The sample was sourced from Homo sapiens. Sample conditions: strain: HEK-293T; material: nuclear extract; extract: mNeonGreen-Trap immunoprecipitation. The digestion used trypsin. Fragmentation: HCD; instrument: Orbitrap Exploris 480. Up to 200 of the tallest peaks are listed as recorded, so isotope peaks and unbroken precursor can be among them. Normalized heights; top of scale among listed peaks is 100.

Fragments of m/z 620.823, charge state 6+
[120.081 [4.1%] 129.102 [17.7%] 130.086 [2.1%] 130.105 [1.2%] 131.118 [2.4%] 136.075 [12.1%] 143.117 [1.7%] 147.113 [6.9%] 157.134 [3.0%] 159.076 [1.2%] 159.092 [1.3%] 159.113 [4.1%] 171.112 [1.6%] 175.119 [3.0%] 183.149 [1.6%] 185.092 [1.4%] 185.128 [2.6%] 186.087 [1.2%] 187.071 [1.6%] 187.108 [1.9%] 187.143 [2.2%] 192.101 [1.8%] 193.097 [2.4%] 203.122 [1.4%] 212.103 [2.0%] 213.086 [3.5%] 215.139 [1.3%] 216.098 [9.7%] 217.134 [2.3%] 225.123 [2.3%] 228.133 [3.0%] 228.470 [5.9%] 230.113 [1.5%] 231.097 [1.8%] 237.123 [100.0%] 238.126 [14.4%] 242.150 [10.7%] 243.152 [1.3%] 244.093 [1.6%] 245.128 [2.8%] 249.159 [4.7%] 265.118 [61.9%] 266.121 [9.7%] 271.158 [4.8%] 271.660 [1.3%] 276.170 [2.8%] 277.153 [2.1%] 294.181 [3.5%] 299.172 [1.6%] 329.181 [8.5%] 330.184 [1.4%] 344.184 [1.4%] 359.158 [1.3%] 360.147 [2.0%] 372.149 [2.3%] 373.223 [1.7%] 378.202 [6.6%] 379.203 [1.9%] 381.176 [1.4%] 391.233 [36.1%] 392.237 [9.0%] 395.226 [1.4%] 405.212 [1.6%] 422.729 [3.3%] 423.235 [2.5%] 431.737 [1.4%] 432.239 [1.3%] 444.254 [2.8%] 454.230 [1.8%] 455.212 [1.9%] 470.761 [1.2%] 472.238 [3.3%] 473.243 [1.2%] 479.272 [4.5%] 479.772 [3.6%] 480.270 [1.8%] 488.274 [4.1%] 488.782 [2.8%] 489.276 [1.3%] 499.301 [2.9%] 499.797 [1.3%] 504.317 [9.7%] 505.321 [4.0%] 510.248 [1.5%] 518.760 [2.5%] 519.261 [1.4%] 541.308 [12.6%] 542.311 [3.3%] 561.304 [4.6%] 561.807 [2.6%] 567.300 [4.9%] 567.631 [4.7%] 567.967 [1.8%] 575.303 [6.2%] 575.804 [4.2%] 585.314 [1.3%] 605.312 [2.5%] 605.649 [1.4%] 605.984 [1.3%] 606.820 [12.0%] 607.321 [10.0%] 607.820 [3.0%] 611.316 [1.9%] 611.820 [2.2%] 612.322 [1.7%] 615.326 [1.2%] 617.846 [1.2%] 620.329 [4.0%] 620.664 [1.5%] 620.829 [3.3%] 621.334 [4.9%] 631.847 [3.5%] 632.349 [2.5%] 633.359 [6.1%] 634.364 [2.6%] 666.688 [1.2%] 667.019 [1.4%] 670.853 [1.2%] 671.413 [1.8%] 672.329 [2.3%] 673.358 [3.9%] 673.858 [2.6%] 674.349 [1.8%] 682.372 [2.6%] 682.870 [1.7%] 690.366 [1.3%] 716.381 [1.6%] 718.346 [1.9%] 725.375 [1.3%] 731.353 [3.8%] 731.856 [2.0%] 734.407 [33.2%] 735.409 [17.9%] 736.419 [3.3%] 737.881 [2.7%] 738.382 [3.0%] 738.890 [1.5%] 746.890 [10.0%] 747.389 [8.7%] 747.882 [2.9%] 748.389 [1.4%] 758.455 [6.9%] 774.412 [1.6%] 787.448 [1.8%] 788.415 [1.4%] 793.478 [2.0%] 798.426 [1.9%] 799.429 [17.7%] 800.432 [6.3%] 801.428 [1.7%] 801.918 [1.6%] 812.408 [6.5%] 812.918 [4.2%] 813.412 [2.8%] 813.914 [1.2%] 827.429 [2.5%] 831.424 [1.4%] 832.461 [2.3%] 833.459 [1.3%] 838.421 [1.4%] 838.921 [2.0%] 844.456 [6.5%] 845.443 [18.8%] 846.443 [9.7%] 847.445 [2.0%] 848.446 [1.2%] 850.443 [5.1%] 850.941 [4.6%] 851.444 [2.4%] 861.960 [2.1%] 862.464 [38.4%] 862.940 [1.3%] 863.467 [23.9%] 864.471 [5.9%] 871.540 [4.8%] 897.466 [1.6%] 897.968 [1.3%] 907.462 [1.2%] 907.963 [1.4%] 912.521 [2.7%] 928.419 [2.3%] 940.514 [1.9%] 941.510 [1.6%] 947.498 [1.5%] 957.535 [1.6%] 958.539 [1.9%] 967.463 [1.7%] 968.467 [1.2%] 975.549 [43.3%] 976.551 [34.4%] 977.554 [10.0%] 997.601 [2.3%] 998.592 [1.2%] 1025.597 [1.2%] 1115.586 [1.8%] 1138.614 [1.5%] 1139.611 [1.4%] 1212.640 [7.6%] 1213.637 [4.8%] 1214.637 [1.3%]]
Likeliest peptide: KLEEERHNLITEMVALNPDFKPPADYKPPATR [probable]
PTMs: none | Elemental formula: C166H263N45O50S | Matched intensity: 20% | Backbone bonds with an ion: 19 of 31 | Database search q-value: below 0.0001
Explained peaks:
| m/z | ion |
|---|---|
| 120.081 | imm(F) |
| 136.075 | imm(Y) |
| 175.119 | y1 |
| 271.158 | y5 2+ |
| 271.660 | y5 2+ 13C |
| 276.170 | y2 |
| 444.254 | y4 |
| 510.248 | b8-NH3 2+ |
| 518.760 | b8 2+ |
| 519.261 | b8 2+ 13C |
| 541.308 | y5 |
| 542.311 | y5 13C |
| 567.300 | y15 3+ |
| 567.631 | y15 3+ 13C |
| 567.967 | y15 3+ 13C2 |
| 575.303 | b9 2+ |
| 575.804 | b9 2+ 13C |
| 605.312 | y16 3+ |
| 605.649 | y16 3+ 13C |
| 605.984 | y16 3+ 13C2 |
| 606.820 | y11 2+ |
| 607.321 | y11 2+ 13C |
| 607.820 | y11 2+ 13C2 |
| 620.829 | p 6+ |
| 631.847 | b10 2+ |
| 632.349 | b10 2+ 13C |
| 666.688 | y18 3+ |
| 667.019 | y18 3+ 13C |
| 673.358 | b11-H2O 2+ |
| 673.858 | b11-H2O 2+ 13C |
| 674.349 | b17 3+ |
| 682.372 | b11 2+ |
| 682.870 | b11 2+ 13C |
| 737.881 | b12-H2O 2+ |
| 738.382 | b12-NH3 2+ |
| 738.890 | b12-NH3 2+ 13C |
| 746.890 | b12 2+ |
| 747.389 | b12 2+ 13C |
| 801.918 | y14 2+ |
| 812.408 | b13 2+ |
| 832.461 | y7 |
| 833.459 | y7 13C |
| 850.443 | y15 2+ |
| 850.941 | y15 2+ 13C |
| 851.444 | y15 2+ 13C2 |
| 861.960 | b14 2+ |
| 897.466 | b15 2+ |
| 897.968 | b15 2+ 13C |
| 907.462 | y16 2+ |
| 907.963 | y16 2+ 13C |
| 947.498 | y8 |
| 1115.586 | y10 |
| 1212.640 | y11 |
| 1213.637 | y11 13C |
| 1214.637 | y11 13C2 |
Probably mixed in: TYIQTELPFK, charge 2, m/z 620.33; its peaks: y1 147.113, b2 265.118, y2 294.181, b3 378.202, y3 391.233, y4 504.317, y5 633.359, y6 734.407, y7 862.464, y8 975.549, y9 1138.614